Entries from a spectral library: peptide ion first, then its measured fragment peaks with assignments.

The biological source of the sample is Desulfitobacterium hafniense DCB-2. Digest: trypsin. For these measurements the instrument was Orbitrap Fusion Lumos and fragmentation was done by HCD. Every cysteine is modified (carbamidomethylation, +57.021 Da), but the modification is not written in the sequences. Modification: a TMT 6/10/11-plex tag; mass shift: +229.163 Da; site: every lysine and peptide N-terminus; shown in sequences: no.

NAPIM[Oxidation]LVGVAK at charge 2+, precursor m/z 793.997
176.161	5	?
178.251	5	?
183.151	10	int PI-CO
188.161	9	?
211.146	8	int PI
230.172	80	tag ion
230.179	4	?
247.199	5	?
273.214	6	?
294.184	11	?
301.246	4	?
316.221	34	a1
344.216	100	b1
353.221	4	?
358.182	10	int PIM[Oxidation]
376.279	35	y1
387.259	53	a2
406.268	4	?
407.269	8	?
415.254	93	b2
434.264	10	?
447.317	44	y2
471.267	7	int PIM[Oxidation]L
484.313	4	a3
512.308	14	b3
519.354	5	?
546.386	17	y3
547.349	12	?
563.360	5	?
597.397	39	a4
603.408	63	y4
625.393	24	b4
660.434	5	?
702.477	37	y5
708.430	28	b5-CH4SO
726.956	13	?
733.963	5	?
740.974	4	?
753.482	10	?
756.488	10	?
761.996	87	precursor-CH4SO++
767.501	4	?
772.428	8	b5
813.510	6	?
815.562	23	y6
821.515	27	b6-CH4SO
885.514	6	b6
892.588	5	?
898.599	33	y7-CH4SO
920.584	16	b7-CH4SO
977.605	18	b8-CH4SO
984.581	5	b7
1011.684	9	y8-CH4SO
1048.682	5	?
1076.674	13	b9-CH4SO
1108.737	48	y9-CH4SO
1140.672	4	b9
1172.732	4	y9
1179.775	9	y10-CH4SO
1293.820	7	?
1364.855	13	?
1365.853	21	?
1367.863	11	?
1368.863	14	?
Match probability: 99%